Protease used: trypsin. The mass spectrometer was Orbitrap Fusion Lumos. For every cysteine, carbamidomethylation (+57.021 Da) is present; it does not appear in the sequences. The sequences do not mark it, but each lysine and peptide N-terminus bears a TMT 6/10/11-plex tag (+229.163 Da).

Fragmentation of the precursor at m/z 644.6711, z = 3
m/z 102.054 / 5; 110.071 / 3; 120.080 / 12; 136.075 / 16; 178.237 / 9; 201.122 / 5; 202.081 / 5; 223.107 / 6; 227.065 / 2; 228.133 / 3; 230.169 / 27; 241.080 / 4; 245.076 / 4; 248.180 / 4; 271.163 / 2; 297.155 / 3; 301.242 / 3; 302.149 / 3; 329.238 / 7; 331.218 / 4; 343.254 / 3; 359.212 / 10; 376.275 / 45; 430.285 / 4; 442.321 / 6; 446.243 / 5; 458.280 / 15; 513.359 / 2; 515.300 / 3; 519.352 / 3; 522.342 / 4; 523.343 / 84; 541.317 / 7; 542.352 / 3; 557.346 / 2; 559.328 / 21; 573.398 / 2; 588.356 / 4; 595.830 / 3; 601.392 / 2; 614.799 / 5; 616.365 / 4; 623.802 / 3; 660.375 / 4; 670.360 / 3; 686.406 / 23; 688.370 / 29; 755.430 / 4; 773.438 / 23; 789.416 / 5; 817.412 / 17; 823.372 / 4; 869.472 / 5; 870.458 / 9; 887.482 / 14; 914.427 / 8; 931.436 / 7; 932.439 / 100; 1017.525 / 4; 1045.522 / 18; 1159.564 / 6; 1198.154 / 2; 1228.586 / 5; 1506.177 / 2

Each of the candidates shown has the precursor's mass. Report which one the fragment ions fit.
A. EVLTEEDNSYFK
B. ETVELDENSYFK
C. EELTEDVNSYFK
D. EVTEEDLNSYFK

EVTEEDLNSYFK, option D. Per candidate, the matched b and y ions number 9 for A, 10 for B, 8 for C and 13 for D.

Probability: 99%
Annotated peaks: 932.44 [b6] | 523.34 [y2] | 376.28 [y1] | 688.37 [b4] | 230.17 [cleaved tag] | 773.44 [y4] | 686.41 [y3] | 559.33 [b3] | 1045.52 [b7] | 817.41 [b5] | 136.08 [imm. Y] | 458.28 [b2] | 887.48 [y5] | 120.08 [imm. F] | 359.21 [b1] | 870.46 [y5-NH3] | 914.43 [b6-H2O] | 541.32 [b3-H2O] | 1159.56 [b8] | 1228.59 [b9-H2O] | 201.12 [internal VT] | 102.05 [imm. E] | 789.42 [a5] | 202.08 [internal NS] | 869.47 [y5-H2O] | 660.38 [a4] | 245.08 [internal ED] | 1017.53 [a7] | 331.22 [a1] | 755.43 [y4-H2O] | 430.29 [a2] | 228.13 [internal LN] | 670.36 [b4-H2O] | 227.07 [internal ED-H2O]